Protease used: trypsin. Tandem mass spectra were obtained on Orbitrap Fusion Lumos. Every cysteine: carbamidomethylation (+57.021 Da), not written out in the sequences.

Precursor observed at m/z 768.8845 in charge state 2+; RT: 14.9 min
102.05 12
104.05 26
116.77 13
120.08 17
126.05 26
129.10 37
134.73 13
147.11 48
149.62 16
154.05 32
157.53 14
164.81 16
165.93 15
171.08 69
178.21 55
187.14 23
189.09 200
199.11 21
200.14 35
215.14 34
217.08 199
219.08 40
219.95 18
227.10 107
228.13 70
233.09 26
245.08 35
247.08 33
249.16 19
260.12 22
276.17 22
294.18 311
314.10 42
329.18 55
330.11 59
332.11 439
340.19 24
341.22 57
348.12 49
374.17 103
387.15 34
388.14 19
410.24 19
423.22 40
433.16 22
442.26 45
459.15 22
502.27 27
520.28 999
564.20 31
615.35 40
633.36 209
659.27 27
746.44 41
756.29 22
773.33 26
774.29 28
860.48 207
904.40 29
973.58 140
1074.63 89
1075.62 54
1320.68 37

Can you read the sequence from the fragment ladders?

For the precursor at m/z 768.8845 in charge state 2+, the neutral mass is 1535.754 Da.

In the y series, reading runs from the C-terminus and begins at water plus a proton (19.018):
y1 147.11: +128.09 = K
y2 294.18: +147.07 = F
y3 423.22: +129.04 = E
y4 520.28: +97.06 = P
y5 633.36: +113.08 = L/I
y6 746.44: +113.08 = L/I
y7 860.48: +114.04 = N
y8 973.58: +113.10 = L/I
y9 1074.63: +101.05 = T
From the final y ion to the whole peptide (MH+): 462.13 = a gap, left open

With a proton (1.007) as the starting point, the b ladder from the N-terminus reads:
b2 217.08: +216.07 = possibly D + T, or E + S (order not shown)
b3 332.11: +115.03 = D
b5 564.20: +232.09 = possibly M + T (order not shown)
b 904.40: +340.20 = a gap, left open

Across the two ladders, b 332.11 to the complement of y 1074.63: 131.03 = M

That gives [gap 216.07]DMTLNLLPEFK; these steps do not settle the rest. Each L may be isoleucine.

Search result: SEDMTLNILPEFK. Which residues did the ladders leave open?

216.07 = SE (calculated 216.075)
Its calculated mass is 1535.754 Da, and the precursor gives 1535.754.

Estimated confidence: 0.99
Interpreted peaks:
y4	520.28
b3	332.11
y2	294.18
y5	633.36
y7	860.48
a2	189.09
b2	217.08
y8	973.58
int(PE)	227.10
int(PEF)	374.17
y9	1074.63
int(LN)	228.13
int(DMT-H2O)	330.11
int(LNI)	341.22
int(TLN)	329.18
int(DMT)	348.12
y1	147.11
int(TLNI)	442.26
b3-H2O	314.10
y6	746.44
y5-H2O	615.35
y3	423.22
int(DM-CO)	219.08
y11	1320.68
y1-H2O	129.10
int(LN-CO)	200.14
int(ED)	245.08
int(TL)	215.14
int(DM)	247.08
b5	564.20
b8	904.40
b7-NH3	774.29
b6-H2O	659.27
y4-H2O	502.27
b7-H2O	773.33
int(MT)	233.09
Imm-M	104.05
int(TL-CO)	187.14
y2-H2O	276.17
int(PE-CO)	199.11
Imm-F	120.08
Imm-E	102.05